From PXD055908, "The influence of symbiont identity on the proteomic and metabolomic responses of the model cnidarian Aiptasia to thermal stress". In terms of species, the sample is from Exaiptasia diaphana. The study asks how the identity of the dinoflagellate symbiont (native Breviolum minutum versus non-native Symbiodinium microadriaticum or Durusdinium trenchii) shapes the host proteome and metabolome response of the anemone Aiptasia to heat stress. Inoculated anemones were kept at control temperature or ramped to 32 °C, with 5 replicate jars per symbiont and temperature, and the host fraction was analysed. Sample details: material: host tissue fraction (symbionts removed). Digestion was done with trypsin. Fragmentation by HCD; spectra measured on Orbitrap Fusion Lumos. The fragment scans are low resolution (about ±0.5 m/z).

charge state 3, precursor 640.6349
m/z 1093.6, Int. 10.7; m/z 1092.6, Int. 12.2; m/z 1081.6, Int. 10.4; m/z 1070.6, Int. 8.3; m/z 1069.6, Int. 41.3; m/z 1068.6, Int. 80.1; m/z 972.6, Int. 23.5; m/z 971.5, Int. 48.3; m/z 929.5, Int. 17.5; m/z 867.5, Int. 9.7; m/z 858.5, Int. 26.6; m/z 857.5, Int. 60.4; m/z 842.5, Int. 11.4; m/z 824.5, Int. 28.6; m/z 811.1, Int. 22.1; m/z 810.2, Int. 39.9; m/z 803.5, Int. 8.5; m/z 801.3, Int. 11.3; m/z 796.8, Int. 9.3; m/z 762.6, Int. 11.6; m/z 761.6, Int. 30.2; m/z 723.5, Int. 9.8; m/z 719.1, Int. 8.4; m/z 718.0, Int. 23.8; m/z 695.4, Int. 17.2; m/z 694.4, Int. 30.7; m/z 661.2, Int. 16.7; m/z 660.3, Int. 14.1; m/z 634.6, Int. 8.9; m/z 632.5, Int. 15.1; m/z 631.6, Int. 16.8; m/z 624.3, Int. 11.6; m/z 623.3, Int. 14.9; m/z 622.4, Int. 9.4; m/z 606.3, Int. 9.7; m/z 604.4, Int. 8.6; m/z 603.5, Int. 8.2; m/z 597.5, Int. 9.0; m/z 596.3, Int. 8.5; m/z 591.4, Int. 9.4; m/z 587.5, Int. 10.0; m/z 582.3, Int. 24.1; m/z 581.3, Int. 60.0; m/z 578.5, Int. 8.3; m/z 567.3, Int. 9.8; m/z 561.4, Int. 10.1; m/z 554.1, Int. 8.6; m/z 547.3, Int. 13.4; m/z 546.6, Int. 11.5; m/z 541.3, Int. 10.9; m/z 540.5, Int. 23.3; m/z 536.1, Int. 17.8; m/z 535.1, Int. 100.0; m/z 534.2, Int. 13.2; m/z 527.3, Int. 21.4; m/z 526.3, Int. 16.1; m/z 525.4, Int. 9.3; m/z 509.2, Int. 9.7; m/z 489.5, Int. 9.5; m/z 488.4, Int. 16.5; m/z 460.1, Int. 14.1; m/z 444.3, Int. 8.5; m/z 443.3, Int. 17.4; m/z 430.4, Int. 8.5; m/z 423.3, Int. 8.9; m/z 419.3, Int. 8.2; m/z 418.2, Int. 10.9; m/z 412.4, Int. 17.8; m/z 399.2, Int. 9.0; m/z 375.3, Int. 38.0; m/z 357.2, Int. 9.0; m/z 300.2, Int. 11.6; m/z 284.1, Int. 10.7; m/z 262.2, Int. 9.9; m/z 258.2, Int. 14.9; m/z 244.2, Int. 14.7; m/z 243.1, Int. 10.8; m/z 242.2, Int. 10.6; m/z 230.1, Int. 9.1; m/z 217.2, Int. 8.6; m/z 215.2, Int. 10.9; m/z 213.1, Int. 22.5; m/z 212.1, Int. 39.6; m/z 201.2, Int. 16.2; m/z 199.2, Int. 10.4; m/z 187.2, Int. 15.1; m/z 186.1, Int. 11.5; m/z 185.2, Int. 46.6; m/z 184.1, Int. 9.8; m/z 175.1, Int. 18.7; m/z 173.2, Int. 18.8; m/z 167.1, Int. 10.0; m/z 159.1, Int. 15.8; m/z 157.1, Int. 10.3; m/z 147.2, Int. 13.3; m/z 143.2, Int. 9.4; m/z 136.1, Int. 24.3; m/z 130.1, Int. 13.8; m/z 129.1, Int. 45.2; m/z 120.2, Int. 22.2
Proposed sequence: VSDPSDGGLYSC(cam)H(cam)LISR, 90%
Molecular formula: C80H126N24O29S | Calculated mass: 1918.8843 Da | Backbone bonds with an ion: 13 of 16 | Residues whose order the peaks leave open: V1-S2, C12-H13
Annotated peaks: [(175.1, "y1"), (262.2, "y2"), (375.3, "y3"), (488.4, "y4"), (842.5, "y6"), (929.5, "y7"), (1092.6, "y8"), (603.5, "y9++"), (660.3, "y11++"), (718.0, "y12++"), (761.6, "y13++"), (810.2, "y14++"), (867.5, "y15++"), (187.2, "b2"), (399.2, "b4"), (284.1, "b3-H2O"), (159.1, "a2"), (136.1, "Y immonium"), (1093.6, "y8 iso1")]